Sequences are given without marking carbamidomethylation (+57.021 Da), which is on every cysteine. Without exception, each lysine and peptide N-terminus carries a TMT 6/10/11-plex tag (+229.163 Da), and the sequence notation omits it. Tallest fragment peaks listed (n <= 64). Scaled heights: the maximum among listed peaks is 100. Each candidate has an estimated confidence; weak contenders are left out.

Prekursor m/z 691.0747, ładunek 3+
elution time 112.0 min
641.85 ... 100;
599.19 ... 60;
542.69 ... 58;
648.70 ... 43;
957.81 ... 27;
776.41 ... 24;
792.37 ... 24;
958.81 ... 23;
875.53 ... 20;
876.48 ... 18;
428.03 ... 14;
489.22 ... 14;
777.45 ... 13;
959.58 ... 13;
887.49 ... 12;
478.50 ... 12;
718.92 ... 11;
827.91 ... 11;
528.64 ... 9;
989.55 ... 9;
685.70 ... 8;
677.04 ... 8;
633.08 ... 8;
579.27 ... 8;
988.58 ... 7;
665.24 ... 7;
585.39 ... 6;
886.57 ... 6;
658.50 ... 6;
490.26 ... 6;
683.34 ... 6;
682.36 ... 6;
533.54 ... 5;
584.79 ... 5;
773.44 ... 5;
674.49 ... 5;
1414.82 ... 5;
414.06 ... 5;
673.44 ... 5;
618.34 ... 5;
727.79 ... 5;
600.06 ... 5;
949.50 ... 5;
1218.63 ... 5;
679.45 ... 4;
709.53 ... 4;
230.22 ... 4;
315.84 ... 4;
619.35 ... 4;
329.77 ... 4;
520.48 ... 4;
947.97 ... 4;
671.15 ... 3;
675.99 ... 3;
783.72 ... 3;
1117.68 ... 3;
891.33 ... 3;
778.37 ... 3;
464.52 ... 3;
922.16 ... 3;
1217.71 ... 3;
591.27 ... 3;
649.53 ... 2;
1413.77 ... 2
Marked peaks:
  489.22 y4
  618.34 y5
  776.41 y7
  875.53 y8
  988.58 y9
  1217.71 y11
  1413.77 y13
  658.50 b2
  329.77 b2++
  428.03 b4++
  478.50 b5++
  542.69 b6++
  599.19 b7++
  648.70 b8++
  792.37 b11++
  827.91 b12++
  718.92 b10-H2O++ or b10-NH3++
  490.26 y4 iso1
  777.45 y7 iso1
What it could be: {"AKPVTQIVSAEAWGR": "99%"}
Calculated mass: 2070.1992 Da
Error: +1.5 ppm
Explained intensity: 47%
Backbone bonds with an ion: 9 of 14
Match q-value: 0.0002
Measured neutral mass: 2070.202 Da
Order not fixed by the main ion series: A1-K2, P3-V4, S9-A10, W13-R15

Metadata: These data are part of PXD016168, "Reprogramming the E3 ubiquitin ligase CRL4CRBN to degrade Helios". This one is from Homo sapiens. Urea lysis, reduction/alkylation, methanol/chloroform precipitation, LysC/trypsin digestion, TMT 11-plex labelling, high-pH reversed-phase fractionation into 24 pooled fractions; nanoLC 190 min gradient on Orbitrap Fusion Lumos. Sample details: run type: fraction series; strain: Jurkat; material: cells; health: T-cell acute lymphoblastic leukemia cell line; time: 4 hours; tmt channels: vehicle (DMSO) x3, ALV1 1 µM, ALV2 1 µM; fraction: 15. Protease: trypsin. Instrument: Orbitrap Fusion Lumos; fragmentation: CID. MS2 resolution: low (0.5 m/z tolerance).